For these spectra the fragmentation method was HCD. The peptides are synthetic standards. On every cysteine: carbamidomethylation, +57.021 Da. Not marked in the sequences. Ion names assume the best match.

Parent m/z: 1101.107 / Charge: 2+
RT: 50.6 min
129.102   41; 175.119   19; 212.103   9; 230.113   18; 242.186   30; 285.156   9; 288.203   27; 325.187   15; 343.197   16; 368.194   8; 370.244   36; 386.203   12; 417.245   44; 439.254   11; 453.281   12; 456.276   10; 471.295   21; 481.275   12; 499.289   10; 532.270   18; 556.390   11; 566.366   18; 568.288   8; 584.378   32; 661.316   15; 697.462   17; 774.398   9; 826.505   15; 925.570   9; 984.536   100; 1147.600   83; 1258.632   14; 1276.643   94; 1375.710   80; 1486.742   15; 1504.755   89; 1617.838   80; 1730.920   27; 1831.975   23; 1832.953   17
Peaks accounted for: 984.54 y8 | 1276.64 y10 | 1504.76 y12 | 1147.60 y9 | 1617.84 y13 | 1375.71 y11 | 417.25 y3 | 370.24 b3 | 584.38 b5 | 242.19 b2 | 1730.92 y14 | 288.20 y2 | 1831.98 y15 | 471.30 b4 | 175.12 y1 | 532.27 y4 | 566.37 b5-H2O | 230.11 QT internal | 697.46 b6 | 343.20 QTL internal | 826.51 b7 | 661.32 y5 | 1486.74 y12-H2O | 325.19 QTL-H2O internal | 1258.63 y10-H2O | 453.28 b4-H2O | 925.57 b8 | 212.10 QT-H2O internal | 774.40 y6
Peptide: LKQTLLEVEYPLIEDELR
Match confidence: 0.99
Other possibilities: none found
Mods: none; Elemental formula: C100H165N23O32; Calculated monoisotopic mass: 2200.1991 Da; Explained intensity: 87%; Measured neutral mass: 2200.199 Da; Residues whose order the peaks leave open: L1-K2, P11-L12